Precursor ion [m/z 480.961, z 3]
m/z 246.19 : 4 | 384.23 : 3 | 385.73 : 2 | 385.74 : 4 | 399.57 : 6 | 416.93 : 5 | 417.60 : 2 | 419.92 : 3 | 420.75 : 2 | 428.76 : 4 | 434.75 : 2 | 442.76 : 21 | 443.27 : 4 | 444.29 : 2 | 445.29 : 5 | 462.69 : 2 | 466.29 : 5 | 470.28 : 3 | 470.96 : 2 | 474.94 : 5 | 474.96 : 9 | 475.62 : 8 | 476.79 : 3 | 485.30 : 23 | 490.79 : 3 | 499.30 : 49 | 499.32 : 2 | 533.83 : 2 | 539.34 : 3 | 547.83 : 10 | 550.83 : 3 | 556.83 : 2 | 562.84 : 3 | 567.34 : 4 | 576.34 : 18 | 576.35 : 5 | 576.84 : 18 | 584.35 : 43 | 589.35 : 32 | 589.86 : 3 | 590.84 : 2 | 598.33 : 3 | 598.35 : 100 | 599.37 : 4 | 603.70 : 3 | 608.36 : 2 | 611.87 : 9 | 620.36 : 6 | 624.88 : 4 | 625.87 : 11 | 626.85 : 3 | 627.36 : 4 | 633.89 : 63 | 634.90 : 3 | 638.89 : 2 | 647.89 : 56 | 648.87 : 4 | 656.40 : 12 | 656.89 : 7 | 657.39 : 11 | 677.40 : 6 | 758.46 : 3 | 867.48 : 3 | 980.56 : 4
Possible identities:
#1 ALRSRVSNLPTVK (very strong, 99%)
Calculated monoisotopic mass: 1439.8572 Da
Matched intensity: 47%
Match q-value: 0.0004
Protein match: Glutathione S-transferase A3 (Gsta3, P30115)
Residues: 183-195
Taxon: Mus musculus
Precursor neutral mass: 1439.861 Da
Marked peaks:
m/z 246.19 : 4 unknown | 384.23 : 3 unknown | 385.73 : 2 unknown | 385.74 : 4 b7++ | 399.57 : 6 unknown | 416.93 : 5 unknown | 417.60 : 2 unknown | 419.92 : 3 unknown | 420.75 : 2 y8-NH3++ | 428.76 : 4 unknown | 434.75 : 2 unknown | 442.76 : 21 b8++ | 443.27 : 4 unknown | 444.29 : 2 y4 | 445.29 : 5 unknown | 462.69 : 2 unknown | 466.29 : 5 unknown | 470.28 : 3 unknown | 470.96 : 2 unknown | 474.94 : 5 unknown | 474.96 : 9 precursor-H2O+++ | 475.62 : 8 unknown | 476.79 : 3 unknown | 485.30 : 23 unknown | 490.79 : 3 b9-NH3++ | 499.30 : 49 b9++ | 499.32 : 2 unknown | 533.83 : 2 unknown | 539.34 : 3 unknown | 547.83 : 10 b10++ | 550.83 : 3 y10++ | 556.83 : 2 unknown | 562.84 : 3 unknown | 567.34 : 4 b5-NH3 | 576.34 : 18 unknown | 576.35 : 5 unknown | 576.84 : 18 unknown | 584.35 : 43 unknown | 589.35 : 32 b11-H2O++ | 589.86 : 3 unknown | 590.84 : 2 unknown | 598.33 : 3 unknown | 598.35 : 100 b11++ | 599.37 : 4 unknown | 603.70 : 3 unknown | 608.36 : 2 unknown | 611.87 : 9 unknown | 620.36 : 6 y11-NH3++ | 624.88 : 4 unknown | 625.87 : 11 unknown | 626.85 : 3 unknown | 627.36 : 4 unknown | 633.89 : 63 unknown | 634.90 : 3 unknown | 638.89 : 2 unknown | 647.89 : 56 b12++ | 648.87 : 4 unknown | 656.40 : 12 unknown | 656.89 : 7 unknown | 657.39 : 11 unknown | 677.40 : 6 unknown | 758.46 : 3 unknown | 867.48 : 3 b8-NH3 | 980.56 : 4 b9-NH3

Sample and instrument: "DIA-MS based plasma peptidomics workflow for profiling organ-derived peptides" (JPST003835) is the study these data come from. The sample analysed here came from Mus musculus. The experiment did not involve protease digestion of the sample. Acquired on timsTOF HT.